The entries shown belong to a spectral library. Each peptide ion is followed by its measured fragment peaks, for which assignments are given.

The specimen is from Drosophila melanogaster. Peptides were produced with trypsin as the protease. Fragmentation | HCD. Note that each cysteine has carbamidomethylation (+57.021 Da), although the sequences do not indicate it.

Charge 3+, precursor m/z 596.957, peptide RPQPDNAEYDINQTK
102.056	37	imm(E)
110.072	36	?
120.081	19	?
129.103	58	y1-H2O
130.087	27	y1-NH3
136.076	100	imm(Y)
143.119	14	?
147.114	42	y1
175.119	14	?
178.054	10	?
187.109	11	?
201.124	33	internal-DI-CO
210.027	62	?
212.104	13	?
216.099	12	?
229.120	10	internal-DI
243.110	13	internal-NQ
254.162	32	b2
303.397	98	?
376.222	11	y3
382.221	39	b3
490.266	52	y4
566.298	12	?
574.805	30	?
594.304	33	b5
603.349	33	y5
675.659	23	?
708.345	61	b6
717.412	10	?
718.375	57	y6
750.384	13	?
751.385	23	a7
779.383	65	b7
880.432	22	a8
881.439	74	y7
908.425	58	b8
961.528	10	?
1010.484	20	y8
1052.505	11	?
1094.521	13	?
Posterior probability: 0.99

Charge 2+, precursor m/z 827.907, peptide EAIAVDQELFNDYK
120.082	23	imm(F)
129.103	50	y1-H2O
130.087	17	y1-NH3
136.077	28	imm(Y)
143.119	22	internal-AV-CO
147.114	25	y1
154.123	39	?
157.134	13	internal-AI-CO
169.134	15	?
171.114	22	internal-AV
171.150	63	?
173.093	28	a2
183.077	18	b2-H2O
185.129	22	internal-AI
201.088	73	b2
215.141	14	?
268.167	22	?
286.178	19	a3
296.162	50	b3-H2O
303.398	100	?
310.177	28	y2
314.172	47	b3
323.233	22	?
341.245	51	?
367.199	38	b4-H2O
371.194	19	internal-QEL
385.210	24	b4
425.205	13	y3
462.272	18	?
539.247	33	y4
675.405	18	?
686.319	41	y5
707.341	17	?
799.403	19	y6
928.446	17	y7
1056.502	22	y8
1171.531	68	y9
1270.599	43	y10
1313.762	20	?
1341.639	44	y11
Posterior probability: 0.99